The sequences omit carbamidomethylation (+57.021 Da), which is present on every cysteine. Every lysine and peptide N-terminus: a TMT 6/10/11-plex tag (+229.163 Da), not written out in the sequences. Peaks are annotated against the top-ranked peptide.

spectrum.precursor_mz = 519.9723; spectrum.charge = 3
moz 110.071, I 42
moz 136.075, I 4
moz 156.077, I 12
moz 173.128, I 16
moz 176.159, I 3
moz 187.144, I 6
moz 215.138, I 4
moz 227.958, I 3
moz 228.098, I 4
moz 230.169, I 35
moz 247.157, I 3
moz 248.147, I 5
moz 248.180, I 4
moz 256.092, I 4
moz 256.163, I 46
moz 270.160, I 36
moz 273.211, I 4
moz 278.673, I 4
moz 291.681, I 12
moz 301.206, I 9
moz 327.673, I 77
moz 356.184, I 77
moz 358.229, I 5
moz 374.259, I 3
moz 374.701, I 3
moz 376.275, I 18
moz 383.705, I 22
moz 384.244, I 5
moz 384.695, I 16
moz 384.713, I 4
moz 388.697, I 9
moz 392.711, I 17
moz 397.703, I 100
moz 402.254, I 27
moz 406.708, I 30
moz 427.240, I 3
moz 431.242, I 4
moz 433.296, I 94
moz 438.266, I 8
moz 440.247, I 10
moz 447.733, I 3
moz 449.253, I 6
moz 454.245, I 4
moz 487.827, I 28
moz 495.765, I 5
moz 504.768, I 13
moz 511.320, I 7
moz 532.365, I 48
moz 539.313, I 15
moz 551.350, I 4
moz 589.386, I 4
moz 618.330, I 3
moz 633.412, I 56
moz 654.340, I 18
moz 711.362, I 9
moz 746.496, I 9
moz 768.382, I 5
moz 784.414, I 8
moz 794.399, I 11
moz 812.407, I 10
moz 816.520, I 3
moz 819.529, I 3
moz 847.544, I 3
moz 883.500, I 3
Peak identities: y1 (376.275); y2 (433.296); y3 (532.365); y4 (633.412); y5 (746.496); y6 (847.544); b1 (301.206); b2 (402.254); b3 (539.313); b3^2+ (270.160); b4 (654.340); b4^2+ (327.673); b5 (711.362); b5^2+ (356.184); b6 (812.407); b6^2+ (406.708); b2-18 (384.244); b6-18 (794.399); b6-18^2+ (397.703); b7-18^2+ (454.245); b8-18^2+ (504.768); a1 (273.211); a2 (374.259); a3 (511.320); a6 (784.414); TI-28 internal (187.144); TI internal (215.138); immonium H (110.071); whole tag (230.169)
Peptide call: ATHDGTITVGK
How sure: 0.99
Elemental formula: C62[13C]8H118N16[15N]2O21
Calculated mass: 1556.8928 Da
Error: +1.5 ppm
Intensity explained: 73%
Bond coverage: 10 of 10
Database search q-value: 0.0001
Precursor neutral mass: 1556.895 Da
Order not shown by the fragments: none

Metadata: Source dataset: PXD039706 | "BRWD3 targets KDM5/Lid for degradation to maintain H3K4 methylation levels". Organism of origin: Drosophila melanogaster. The sample: material: embryos; time: 18-24 h after egg laying; extract: anti-HA immunoprecipitation; mixed conditions: BRWD3-HA IP and Oregon-R control IP, 3 replicates each. Proteins were subjected to digestion with trypsin. Acquisition: HCD on Orbitrap Fusion.